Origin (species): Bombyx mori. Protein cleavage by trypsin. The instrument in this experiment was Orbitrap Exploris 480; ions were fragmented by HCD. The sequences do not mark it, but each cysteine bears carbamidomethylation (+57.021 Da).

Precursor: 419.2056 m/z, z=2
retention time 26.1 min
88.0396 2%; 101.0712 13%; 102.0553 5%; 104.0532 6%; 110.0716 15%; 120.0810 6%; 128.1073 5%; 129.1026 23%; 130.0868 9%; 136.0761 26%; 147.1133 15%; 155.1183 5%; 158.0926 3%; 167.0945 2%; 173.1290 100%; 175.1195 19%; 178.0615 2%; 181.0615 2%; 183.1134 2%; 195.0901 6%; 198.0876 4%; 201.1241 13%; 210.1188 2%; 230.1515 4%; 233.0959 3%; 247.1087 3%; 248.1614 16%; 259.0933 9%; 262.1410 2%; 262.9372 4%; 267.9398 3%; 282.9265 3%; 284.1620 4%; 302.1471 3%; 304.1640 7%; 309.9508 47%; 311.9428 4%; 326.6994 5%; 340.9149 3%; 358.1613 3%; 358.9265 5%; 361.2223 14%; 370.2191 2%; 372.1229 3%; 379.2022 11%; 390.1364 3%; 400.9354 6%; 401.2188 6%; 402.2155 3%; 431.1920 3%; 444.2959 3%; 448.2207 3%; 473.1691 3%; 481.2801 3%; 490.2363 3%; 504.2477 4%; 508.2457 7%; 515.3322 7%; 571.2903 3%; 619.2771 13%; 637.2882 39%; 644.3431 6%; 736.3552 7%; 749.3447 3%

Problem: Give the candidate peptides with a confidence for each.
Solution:
#1 TVEEMTK (prob. 0.99)

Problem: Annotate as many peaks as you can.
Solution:
a_2: 173.13
y_5: 637.29
y_1-H2O: 129.10
y_2: 248.16
y_1: 147.11
b_2: 201.12
y_5-H2O: 619.28
y_3: 379.20
y_1-NH3: 130.09
int. EE: 259.09
y_6: 736.36
y_4: 508.25
M immonium: 104.05
E immonium: 102.06
y_2-H2O: 230.15
int. MT: 233.10
int. EEM: 390.14
y_4-H2O: 490.24
int. EEM-H2O: 372.12
int. VEE: 358.16
b_2-H2O: 183.11